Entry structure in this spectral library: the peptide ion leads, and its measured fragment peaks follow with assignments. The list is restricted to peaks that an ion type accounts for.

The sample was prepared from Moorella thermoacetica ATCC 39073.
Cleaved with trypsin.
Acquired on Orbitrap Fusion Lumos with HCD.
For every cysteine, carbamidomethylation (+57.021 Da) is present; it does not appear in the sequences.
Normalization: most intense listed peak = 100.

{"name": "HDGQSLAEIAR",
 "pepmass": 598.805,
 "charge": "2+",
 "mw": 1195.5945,
 "mz_values": [110.072, 158.092, 175.119, 235.083, 246.155, 253.093, 292.103, 310.111, 359.239, 438.171, 488.281, 559.309, 589.801, 590.286, 672.399, 759.436, 887.493, 944.517, 1041.534, 1059.544],
 "intensity_values": [98, 6, 39, 7, 9, 70, 8, 8, 8, 8, 7, 13, 25, 7, 10, 30, 13, 100, 8, 97],
 "assignment": ["immonium H", "y1-NH3", "y1", "b2-H2O", "y2", "b2", "b3-H2O", "b3", "y3", "b4", "y4", "y5", "precursor-H2O++", "precursor-NH3++", "y6", "y7", "y8", "y9", "y10-H2O", "y10"]}
Estimated confidence: secure

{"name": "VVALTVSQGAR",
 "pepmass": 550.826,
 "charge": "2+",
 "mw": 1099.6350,
 "mz_values": [143.118, 171.114, 171.149, 173.129, 175.119, 197.128, 199.144, 201.123, 215.139, 270.181, 303.178, 518.269, 617.337, 718.386, 831.469, 902.506],
 "intensity_values": [10, 7, 64, 8, 18, 6, 47, 8, 9, 33, 7, 31, 29, 69, 32, 100],
 "assignment": ["internal VA-CO", "internal VA", "a2", "internal TV-CO", "y1", "internal LT-H2O", "b2", "internal TV", "internal LT", "b3", "y3", "y5", "y6", "y7", "y8", "y9"]}
Estimated confidence: secure